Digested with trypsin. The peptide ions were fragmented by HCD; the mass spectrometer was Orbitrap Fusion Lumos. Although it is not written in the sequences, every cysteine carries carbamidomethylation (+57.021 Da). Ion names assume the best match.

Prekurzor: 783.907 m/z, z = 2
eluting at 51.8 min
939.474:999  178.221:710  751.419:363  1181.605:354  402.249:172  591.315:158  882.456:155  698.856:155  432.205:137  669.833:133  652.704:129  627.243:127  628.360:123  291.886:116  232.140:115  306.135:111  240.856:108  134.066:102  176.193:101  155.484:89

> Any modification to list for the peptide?
Yes, the peptide carries a diglycine remnant of ubiquitin on K5.

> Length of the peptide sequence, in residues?
Residue count: 14.

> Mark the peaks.
232.140 (y2); 402.249 (y4); 591.315 (y10++); 698.856 (y12++); 751.419 (y7); 882.456 (y8); 939.474 (y9); 1181.605 (y10)

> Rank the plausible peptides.
VASQK(gg)GMSVYGLGR [firm, 99%]

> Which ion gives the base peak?
For m/z 939.474, the assignment is y9: the last 9 residues (GMSVYGLGR), charge 1+.

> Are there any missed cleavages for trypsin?
The peptide contains none.

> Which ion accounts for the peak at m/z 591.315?
At m/z 591.315: y10++, corresponding to the last 10 residues (KGMSVYGLGR), charge 2+.

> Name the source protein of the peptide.
Calponin-3 (CNN3, Q15417), residues 252 to 265.